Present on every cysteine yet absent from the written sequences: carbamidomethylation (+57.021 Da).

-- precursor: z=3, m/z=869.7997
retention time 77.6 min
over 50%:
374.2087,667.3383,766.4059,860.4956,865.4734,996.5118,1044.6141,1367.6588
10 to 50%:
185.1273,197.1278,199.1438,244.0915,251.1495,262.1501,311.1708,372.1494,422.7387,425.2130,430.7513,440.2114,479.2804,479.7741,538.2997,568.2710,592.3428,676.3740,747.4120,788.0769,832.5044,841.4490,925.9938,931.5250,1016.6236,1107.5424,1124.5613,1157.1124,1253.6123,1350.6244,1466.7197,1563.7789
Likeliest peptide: ALPAKEHIALPVNEQMVVELYSR, very high
Elemental formula: C117H191N31O34S
Calculated mass: 2606.3890 Da
Backbone bonds with an ion: 16 of 22
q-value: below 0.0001
Protein match: Small ribosomal subunit protein uS4 (rpsD, A0A0K2G9P3)
Location: 186-208
Neutral mass: 2606.377 Da
Order not shown by the fragments: A1-L2, P3-H7, S22-R23
Ion assignments: 185.13 is b2 | 197.13 is internal-PV | 199.14 is internal-VV | 244.09 is internal-NE | 251.15 is internal-HI | 262.15 is y2 | 311.17 is internal-PVN | 372.15 is internal-NEQ | 374.21 is b7++ | 425.21 is y3 | 430.75 is b8++ | 440.21 is internal-PVNE | 538.30 is y4 | 568.27 is internal-PVNEQ | 592.34 is b6-H2O | 667.34 is y5 | 676.37 is internal-PAKEHI | 747.41 is b7 | 766.41 is y6 | 832.50 is a8 | 860.50 is b8 | 865.47 is y7 | 931.53 is b9 | 996.51 is y8 | 1016.62 is a10 | 1044.61 is b10 | 1107.54 is y9-NH3 | 1124.56 is y9 | 1253.61 is y10 | 1350.62 is y11-NH3 | 1367.66 is y11 | 1466.72 is y12 | 1563.78 is y13

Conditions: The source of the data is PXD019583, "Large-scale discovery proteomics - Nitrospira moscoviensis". Species sampled: Nitrospira moscoviensis. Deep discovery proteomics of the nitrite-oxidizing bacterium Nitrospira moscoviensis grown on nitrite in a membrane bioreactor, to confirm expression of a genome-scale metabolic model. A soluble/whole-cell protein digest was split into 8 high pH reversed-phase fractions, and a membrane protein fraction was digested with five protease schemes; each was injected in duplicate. Sample details: run type: fraction series; strain: M-1; genome: NZ_CP011801.1; material: cells; medium: NOB mineral salts medium with nitrite; setting: membrane bioreactor, steady state; extract: soluble protein fraction, high pH reversed-phase fractionated; fraction: high pH fraction 6. Cleaved with trypsin. What were the spectra measured on? Q Exactive.